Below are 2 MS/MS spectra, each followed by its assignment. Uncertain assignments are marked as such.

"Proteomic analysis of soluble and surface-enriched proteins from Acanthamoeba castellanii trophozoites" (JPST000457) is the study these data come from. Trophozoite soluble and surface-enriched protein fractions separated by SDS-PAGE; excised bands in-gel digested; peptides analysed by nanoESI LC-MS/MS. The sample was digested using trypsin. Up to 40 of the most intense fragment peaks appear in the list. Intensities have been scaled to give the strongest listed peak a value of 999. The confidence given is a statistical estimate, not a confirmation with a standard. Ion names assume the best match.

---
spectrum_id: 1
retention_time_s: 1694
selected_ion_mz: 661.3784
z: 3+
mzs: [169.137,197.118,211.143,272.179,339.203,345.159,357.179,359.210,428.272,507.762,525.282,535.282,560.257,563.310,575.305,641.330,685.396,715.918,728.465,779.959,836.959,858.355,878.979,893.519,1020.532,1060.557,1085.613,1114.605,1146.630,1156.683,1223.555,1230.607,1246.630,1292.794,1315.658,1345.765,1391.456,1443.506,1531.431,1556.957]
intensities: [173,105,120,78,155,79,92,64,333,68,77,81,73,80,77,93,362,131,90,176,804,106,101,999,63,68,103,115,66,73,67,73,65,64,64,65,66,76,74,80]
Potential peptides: no peptide assigned

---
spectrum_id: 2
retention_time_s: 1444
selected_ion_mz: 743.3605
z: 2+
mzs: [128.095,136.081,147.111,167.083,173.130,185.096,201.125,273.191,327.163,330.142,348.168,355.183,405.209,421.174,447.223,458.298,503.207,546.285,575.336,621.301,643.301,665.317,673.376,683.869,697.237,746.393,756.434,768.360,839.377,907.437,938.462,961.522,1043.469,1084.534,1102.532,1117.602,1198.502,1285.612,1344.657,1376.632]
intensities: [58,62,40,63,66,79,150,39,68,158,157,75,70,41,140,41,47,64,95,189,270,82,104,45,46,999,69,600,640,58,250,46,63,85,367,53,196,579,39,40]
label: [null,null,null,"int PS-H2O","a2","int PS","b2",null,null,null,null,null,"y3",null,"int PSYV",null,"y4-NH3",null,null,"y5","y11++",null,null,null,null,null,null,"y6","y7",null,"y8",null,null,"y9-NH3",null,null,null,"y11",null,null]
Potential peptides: {"VTPSYVAFTDTER": 0.65, "VTPSYVAFTDSE(me)R": 0.20}